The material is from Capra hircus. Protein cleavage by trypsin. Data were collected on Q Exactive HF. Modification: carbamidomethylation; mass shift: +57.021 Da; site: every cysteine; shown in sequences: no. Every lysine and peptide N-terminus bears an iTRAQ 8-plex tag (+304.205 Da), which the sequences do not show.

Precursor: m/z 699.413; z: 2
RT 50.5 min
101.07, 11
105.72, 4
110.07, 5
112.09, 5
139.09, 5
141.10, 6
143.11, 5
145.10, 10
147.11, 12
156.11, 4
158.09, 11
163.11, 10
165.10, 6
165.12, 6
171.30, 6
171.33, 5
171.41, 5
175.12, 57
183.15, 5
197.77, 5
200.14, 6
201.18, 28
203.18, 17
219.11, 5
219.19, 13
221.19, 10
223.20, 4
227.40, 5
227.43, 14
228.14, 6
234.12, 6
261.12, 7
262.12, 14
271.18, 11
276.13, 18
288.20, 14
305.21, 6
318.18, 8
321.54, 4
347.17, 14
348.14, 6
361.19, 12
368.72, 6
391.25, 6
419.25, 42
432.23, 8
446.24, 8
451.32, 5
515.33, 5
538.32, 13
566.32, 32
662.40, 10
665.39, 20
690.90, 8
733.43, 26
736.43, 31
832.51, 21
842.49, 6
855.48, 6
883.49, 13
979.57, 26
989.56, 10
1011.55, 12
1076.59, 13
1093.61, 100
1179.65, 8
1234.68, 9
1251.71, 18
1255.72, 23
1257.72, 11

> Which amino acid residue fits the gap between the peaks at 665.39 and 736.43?
A residue mass of 71.04, that of alanine (A), matches the observed gap of 71.04.

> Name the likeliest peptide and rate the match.
  NFVAFQVLR (prob. 0.99)

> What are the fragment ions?
101.07 is imm Q, 112.09 is imm R-NH3, 158.09 is y1-NH3, 175.12 is y1, 200.14 is internal QV-CO, 219.11 is internal AF, 228.14 is internal QV, 271.18 is y2-NH3, 276.13 is internal FQ, 288.20 is y2, 305.21 is tag ion, 318.18 is internal FVA, 347.17 is internal AFQ, 391.25 is a1, 419.25 is b1, 515.33 is y4, 538.32 is a2, 566.32 is b2, 662.40 is y5, 665.39 is b3, 690.90 is precursor-NH3(2+), 733.43 is y6, 736.43 is b4, 832.51 is y7, 883.49 is b5, 979.57 is y8, 1011.55 is b6, 1093.61 is b7-NH3

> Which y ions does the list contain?
y1, y2, y4, y5, y6, y7 and y8.

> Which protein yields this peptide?
UDP-N-acetylglucosamine pyrophosphorylase 1 like 1 (UAP1L1, A0A452EB22), residues 394 to 402 (shared; other genes: 1).

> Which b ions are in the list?
b1, b2, b3, b4, b5 and b6.

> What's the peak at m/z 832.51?
The ion observed at m/z 832.51 is y7. It represents the last 7 residues (VAFQVLR), charge 1+.